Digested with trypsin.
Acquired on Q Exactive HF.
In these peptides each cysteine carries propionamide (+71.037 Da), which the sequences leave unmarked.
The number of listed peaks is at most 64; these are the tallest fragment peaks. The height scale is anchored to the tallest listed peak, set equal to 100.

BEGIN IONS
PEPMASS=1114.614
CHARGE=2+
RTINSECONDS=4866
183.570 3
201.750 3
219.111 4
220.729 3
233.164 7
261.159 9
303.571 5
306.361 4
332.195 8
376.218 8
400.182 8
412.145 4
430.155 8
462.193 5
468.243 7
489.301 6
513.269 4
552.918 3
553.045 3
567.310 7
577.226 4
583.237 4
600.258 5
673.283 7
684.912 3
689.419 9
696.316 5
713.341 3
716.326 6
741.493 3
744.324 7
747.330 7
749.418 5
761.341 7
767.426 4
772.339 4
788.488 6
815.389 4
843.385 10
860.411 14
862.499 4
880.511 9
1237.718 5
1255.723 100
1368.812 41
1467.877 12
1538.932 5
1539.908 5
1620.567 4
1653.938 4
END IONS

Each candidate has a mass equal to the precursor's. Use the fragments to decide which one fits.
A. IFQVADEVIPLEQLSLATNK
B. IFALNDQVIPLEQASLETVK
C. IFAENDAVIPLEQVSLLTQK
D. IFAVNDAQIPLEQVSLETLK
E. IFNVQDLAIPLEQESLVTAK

Option C. b and y ions matched: 1 for A, 2 for B, 13 for C, 3 for D and 1 for E.

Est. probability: 99%
Labelled peaks: internal FA 219.111 | a(2) 233.164 | b(2) 261.159 | b(3) 332.195 | y(3) 376.218 | internal NDAV 400.182 | internal AEND 430.155 | internal PLEQ 468.243 | y(4) 489.301 | internal PLEQV 567.310 | b(6)-NH3 673.283 | y(12)(2+) 684.912 | y(6) 689.419 | b(7)-NH3 744.324 | b(7) 761.341 | y(7) 788.488 | b(8)-NH3 843.385 | b(8) 860.411 | y(11)-H2O 1237.718 | y(11) 1255.723 | y(12) 1368.812 | y(13) 1467.877 | y(15) 1653.938